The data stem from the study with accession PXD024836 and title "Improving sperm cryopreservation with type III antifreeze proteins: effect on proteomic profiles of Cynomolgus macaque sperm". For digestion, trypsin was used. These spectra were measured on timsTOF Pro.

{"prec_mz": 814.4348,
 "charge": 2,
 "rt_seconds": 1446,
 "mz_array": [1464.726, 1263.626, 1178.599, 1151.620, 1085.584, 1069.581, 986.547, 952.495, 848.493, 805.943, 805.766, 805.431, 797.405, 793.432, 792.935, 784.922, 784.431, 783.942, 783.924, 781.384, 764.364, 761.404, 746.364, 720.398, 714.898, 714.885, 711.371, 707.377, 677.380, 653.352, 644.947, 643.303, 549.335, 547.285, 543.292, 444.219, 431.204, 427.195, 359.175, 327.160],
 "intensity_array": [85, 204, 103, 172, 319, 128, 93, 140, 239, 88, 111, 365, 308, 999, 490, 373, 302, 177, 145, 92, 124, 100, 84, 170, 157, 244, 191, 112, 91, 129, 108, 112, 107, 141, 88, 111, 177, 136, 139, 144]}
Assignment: QALMVTHK(carb)ELTSVK (prob. 0.30); QALMVTHKELTSVK(carb) (prob. 0.10)
Localization is not certain.
Explained peaks for the first candidate:
y_9	1085.584
y_12^2+ +LMV	714.898
b_4	444.219
b_5 +V	543.292
b_8 +THK(carb)	952.495
b_4-NH3	427.195
b_7-NH3	764.364
b_13-NH3	1464.726
p-H2O^2+	805.431